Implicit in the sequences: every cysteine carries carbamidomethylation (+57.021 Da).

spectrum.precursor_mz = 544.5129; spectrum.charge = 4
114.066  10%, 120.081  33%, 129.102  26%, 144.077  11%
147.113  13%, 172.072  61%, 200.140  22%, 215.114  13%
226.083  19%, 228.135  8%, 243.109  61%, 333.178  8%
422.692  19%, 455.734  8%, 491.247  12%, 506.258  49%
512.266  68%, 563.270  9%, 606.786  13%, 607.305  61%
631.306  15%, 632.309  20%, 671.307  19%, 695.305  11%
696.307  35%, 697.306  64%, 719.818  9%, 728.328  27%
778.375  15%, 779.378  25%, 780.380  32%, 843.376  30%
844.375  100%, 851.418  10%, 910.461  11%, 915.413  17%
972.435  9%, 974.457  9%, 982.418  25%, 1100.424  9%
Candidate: unknown

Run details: The specimen is from Borreliella burgdorferi. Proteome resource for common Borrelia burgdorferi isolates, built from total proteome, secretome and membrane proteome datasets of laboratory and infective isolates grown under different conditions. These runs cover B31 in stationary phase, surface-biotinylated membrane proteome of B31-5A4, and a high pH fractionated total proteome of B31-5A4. The sample: run type: fraction series; strain: B31-5A4; extract: total proteome, high pH reversed-phase fractionation; fraction: fraction 10.